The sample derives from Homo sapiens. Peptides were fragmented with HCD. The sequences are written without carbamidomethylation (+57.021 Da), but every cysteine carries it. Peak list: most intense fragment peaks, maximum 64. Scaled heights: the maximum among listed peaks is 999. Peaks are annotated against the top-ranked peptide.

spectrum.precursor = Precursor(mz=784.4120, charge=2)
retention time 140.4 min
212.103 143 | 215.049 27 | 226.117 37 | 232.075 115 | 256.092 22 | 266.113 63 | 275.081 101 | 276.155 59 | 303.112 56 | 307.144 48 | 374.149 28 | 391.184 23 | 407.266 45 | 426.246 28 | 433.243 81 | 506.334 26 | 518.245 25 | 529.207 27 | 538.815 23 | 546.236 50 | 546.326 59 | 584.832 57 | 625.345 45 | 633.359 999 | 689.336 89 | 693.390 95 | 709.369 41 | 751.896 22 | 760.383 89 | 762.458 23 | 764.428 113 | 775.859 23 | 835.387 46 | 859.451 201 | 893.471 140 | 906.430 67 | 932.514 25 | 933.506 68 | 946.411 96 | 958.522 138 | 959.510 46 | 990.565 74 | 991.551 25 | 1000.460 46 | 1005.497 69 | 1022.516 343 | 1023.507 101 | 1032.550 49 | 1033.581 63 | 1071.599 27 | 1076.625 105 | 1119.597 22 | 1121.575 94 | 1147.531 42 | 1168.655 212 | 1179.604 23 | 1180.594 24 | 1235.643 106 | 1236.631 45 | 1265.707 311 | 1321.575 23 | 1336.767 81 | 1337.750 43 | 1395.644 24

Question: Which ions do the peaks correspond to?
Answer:
- b2+, 232.075
- y2+, 276.155
- b3+, 303.112
- y3+, 391.184
- internal-PPLV, 407.266
- internal-PPLVV, 506.334
- y11++, 584.832
- y12++, 633.359
- b7+, 709.369
- y7+, 760.383
- y8+, 859.451
- y9+, 958.522
- y10+, 1071.599
- y11+, 1168.655
- y12+, 1265.707

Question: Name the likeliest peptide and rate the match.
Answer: ACAPPLVVAANIDEK
Chance of being right: 0.99
Other contenders: none found